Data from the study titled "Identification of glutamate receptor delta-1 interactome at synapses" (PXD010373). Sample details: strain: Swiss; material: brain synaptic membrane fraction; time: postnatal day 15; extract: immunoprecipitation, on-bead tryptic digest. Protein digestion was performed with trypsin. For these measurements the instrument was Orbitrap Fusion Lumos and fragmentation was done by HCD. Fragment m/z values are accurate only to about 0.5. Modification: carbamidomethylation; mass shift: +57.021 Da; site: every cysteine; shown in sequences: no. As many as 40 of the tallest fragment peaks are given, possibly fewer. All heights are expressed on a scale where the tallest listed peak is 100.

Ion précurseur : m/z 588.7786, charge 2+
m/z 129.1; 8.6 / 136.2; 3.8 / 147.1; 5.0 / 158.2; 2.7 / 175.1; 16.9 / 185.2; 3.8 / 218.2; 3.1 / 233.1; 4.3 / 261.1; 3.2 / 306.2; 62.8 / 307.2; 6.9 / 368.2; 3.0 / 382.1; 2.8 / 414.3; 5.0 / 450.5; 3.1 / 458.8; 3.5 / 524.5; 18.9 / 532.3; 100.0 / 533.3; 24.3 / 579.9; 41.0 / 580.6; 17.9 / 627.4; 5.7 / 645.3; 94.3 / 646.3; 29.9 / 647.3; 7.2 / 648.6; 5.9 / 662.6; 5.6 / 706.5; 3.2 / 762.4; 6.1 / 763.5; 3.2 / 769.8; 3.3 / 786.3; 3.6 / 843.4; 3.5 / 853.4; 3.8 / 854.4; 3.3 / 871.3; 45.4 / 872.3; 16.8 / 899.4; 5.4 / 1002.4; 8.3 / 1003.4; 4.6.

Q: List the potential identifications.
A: EMLRDPEMR (confident)

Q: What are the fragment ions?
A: 158.2 = y1-NH3; 175.1 = y1; 233.1 = a2; 261.1 = b2; 306.2 = y2; 458.8 = y7^2; 524.5 = y8^2; 532.3 = y4; 533.3 = y4 iso1; 579.9 = precursor-H2O^2; 580.6 = precursor-NH3^2; 627.4 = b5-H2O; 645.3 = b5; 646.3 = b5 iso1; 786.3 = y6-NH3; 843.4 = a7; 853.4 = b7-H2O; 871.3 = b7; 872.3 = b7 iso1; 899.4 = y7-NH3; 1002.4 = b8; 1003.4 = b8 iso1

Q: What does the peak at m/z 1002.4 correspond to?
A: Identity of m/z 1002.4: b8 - the first 8 residues (EMLRDPEM), charge 1+.